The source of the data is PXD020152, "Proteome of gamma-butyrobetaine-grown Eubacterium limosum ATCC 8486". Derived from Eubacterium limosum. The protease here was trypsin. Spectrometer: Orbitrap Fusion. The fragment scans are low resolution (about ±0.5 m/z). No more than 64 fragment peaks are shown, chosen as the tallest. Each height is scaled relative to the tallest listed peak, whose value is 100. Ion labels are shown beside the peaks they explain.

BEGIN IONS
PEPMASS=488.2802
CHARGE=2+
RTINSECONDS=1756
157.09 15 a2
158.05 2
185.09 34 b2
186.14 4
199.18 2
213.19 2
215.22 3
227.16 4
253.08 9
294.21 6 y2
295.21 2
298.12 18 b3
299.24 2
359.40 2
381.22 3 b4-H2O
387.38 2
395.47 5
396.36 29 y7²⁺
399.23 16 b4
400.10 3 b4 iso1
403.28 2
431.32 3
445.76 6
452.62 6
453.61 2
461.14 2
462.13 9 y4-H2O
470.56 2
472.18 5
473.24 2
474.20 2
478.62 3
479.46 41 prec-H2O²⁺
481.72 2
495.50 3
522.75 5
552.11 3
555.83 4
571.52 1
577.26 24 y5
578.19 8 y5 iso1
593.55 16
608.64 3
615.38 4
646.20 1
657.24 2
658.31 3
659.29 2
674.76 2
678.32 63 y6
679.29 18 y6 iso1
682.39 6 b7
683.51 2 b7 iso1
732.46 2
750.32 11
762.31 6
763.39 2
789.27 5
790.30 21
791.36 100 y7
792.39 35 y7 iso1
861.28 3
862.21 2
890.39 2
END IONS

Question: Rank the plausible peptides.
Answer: ALITPADFK (almost certain)

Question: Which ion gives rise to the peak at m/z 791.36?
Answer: m/z 791.36 is due to y7, that is, the last 7 residues (ITPADFK), charge 1+.

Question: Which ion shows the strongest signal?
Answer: Assignment for m/z 791.36: y7, i.e. the last 7 residues (ITPADFK), charge 1+.